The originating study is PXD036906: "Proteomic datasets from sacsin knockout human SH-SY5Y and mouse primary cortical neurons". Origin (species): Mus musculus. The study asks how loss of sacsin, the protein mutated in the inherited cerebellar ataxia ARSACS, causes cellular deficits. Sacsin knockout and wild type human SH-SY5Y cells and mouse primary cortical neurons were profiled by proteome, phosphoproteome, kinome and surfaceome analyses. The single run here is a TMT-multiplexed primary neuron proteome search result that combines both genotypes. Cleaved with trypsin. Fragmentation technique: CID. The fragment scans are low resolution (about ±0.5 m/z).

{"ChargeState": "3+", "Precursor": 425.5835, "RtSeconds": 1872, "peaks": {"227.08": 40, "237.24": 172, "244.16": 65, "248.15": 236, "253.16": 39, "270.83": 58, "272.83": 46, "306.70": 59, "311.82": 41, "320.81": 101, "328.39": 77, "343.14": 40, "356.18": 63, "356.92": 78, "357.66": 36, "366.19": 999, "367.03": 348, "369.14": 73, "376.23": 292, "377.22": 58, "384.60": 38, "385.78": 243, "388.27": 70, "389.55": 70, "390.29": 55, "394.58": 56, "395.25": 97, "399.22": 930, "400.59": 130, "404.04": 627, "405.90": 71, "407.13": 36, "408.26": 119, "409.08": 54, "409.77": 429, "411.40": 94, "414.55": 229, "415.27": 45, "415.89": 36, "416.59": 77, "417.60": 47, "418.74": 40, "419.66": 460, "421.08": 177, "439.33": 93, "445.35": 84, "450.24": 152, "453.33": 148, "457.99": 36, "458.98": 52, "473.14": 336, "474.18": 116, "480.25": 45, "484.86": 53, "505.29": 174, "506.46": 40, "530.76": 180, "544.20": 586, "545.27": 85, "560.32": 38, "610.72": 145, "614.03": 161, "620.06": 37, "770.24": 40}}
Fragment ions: {"y1 +K(+229.16)": 376.23, "y2 +E": 505.29, "y4++ +PE": 366.19, "y5++ +S": 409.77, "b3 +(+229.16)-NLS": 544.20, "b5++ +PE": 385.78, "b6++ +E": 450.24, "b2-H2O": 439.33, "precursor-H2O+++": 419.66, "y1 M+1": 377.22, "y2 M+1": 506.46, "b3 M+1": 545.27}
Ranking:
1. (+229.16)-NLSPEEK(+229.16) (80%)
Observed mass: 1273.729 Da